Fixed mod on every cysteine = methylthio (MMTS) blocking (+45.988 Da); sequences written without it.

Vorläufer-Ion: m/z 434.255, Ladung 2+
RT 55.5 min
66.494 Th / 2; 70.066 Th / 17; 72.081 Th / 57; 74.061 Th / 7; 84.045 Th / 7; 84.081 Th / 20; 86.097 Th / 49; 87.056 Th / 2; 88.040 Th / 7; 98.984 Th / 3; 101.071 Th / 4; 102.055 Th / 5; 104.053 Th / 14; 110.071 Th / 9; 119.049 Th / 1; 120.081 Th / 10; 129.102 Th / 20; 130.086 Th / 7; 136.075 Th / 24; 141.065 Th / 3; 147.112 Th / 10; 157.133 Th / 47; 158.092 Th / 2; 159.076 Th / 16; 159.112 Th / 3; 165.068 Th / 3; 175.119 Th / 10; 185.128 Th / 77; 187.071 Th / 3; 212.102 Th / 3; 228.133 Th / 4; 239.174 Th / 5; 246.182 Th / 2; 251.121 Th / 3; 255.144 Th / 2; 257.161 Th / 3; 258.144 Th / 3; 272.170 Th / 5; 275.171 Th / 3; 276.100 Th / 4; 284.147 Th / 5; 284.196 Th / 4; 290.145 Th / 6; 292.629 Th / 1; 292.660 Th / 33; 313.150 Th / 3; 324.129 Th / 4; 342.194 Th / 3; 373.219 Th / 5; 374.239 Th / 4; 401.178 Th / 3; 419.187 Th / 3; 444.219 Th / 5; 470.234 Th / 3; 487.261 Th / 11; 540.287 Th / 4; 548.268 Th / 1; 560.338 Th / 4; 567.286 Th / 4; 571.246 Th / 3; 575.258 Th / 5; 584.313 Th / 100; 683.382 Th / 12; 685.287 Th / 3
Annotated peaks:
70.066  Imm-P
72.081  Imm-V
74.061  Imm-T
86.097  Imm-L/I
87.056  Imm-N
157.133  a2
158.092  y1-17
175.119  y1
185.128  b2
212.102  internal-PN
255.144  y2-17
272.170  y2
284.147  y5-17^2
284.196  b3
292.660  y5^2
313.150  internal-PNT
342.194  y6^2
373.219  y3
470.234  y4-17
487.261  y4
567.286  y5-17
584.313  y5
683.382  y6
Match: ALVPNTPR - 0.99
Modified residues: none
Chemical formula: C38H66N12O11
Theoretical neutral mass: 866.4974 Da
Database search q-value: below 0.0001
Protein's organism: Saccharomyces cerevisiae

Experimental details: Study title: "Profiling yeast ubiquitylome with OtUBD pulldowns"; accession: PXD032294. The sample was taken from Saccharomyces cerevisiae. Proteins were subjected to digestion with trypsin. Run on Q Exactive.